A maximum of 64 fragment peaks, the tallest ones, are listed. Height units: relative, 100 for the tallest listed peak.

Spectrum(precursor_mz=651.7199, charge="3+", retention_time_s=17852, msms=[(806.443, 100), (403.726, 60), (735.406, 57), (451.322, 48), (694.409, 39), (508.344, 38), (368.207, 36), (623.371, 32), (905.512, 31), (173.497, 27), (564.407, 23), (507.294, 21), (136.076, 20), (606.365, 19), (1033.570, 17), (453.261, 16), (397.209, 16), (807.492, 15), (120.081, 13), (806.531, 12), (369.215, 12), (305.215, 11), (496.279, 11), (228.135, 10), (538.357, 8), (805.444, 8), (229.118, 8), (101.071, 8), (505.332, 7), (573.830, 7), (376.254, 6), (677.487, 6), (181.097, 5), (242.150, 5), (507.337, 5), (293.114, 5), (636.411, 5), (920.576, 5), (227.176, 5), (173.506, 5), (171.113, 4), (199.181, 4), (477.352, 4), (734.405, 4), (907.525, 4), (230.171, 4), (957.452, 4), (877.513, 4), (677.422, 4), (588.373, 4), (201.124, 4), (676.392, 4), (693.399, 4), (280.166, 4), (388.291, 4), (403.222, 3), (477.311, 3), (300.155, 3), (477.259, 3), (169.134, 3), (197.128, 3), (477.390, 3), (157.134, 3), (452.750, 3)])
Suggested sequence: (+304.21)-AMVEAVQLIADGK(+304.21) (0.99)
Elemental formula: C74[13C]14H151N17[15N]4O25S; Monoisotopic mass: 1952.1262 Da; Explained intensity: 57%; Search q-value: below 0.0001; Protein match: Mitochondrial 10-formyltetrahydrofolate dehydrogenase (Aldh1l2, Q8K009)
Peak assignments: 101.071 is immonium Q; 171.113 is AV internal; 199.181 is LI-CO internal; 201.124 is VE-CO internal; 227.176 is LI internal; 228.135 is VQ internal; 229.118 is VE internal; 242.150 is QL internal; 300.155 is VEA internal; 305.215 is intact tag; 376.254 is b1+; 451.322 is y1+; 507.294 is b2+; 508.344 is y2+; 606.365 is b3+; 623.371 is y3+; 676.392 is y4-H2O+; 694.409 is y4+; 735.406 is b4+; 806.443 is b5+; 807.492 is y5+; 877.513 is a6+; 905.512 is b6+; 920.576 is y6+; 1033.570 is b7+

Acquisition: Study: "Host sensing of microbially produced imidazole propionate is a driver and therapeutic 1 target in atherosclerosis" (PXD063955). organism=Mus musculus. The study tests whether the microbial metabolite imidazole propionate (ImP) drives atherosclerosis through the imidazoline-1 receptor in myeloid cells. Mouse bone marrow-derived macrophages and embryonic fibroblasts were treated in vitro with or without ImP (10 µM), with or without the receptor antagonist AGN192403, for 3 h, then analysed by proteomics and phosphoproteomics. Proteins were digested with trypsin. Instrument: Orbitrap Fusion, HCD.